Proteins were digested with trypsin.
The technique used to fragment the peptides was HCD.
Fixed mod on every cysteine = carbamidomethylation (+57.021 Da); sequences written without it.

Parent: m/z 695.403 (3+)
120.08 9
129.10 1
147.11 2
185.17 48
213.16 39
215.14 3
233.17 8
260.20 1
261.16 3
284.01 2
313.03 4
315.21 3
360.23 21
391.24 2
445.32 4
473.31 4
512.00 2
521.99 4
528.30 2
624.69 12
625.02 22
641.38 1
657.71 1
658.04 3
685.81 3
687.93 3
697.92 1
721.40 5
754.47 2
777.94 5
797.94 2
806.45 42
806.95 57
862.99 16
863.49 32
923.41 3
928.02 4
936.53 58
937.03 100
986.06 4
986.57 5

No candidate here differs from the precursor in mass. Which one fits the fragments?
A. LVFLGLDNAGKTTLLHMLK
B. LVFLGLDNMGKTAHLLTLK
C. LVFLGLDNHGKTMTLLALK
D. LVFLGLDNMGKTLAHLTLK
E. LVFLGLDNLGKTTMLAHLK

A. Matched b and y ion counts: 15 for A, 11 for B, 11 for C, 11 for D and 11 for E.

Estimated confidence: confident
Labelled peaks: 147.11 y1+, 260.20 y2+, 391.24 y3+, 528.30 y4+, 641.38 y5+, 754.47 y6+, 721.40 y13++, 777.94 y14++, 806.45 y15++, 862.99 y16++, 936.53 y17++, 624.69 y17+++, 986.06 y18++, 657.71 y18+++, 213.16 b2+, 360.23 b3+, 473.31 b4+, 129.10 y1-H2O+, 797.94 y15-NH3++, 928.02 y17-NH3++, 185.17 a2+, 445.32 a4+, 215.14 int(TL), 233.17 int(FL-CO), 261.16 int(FL), 120.08 F immonium, 625.02 y17+++ isotope, 806.95 y15++ isotope, 863.49 y16++ isotope, 937.03 y17++ isotope, 986.57 y18++ isotope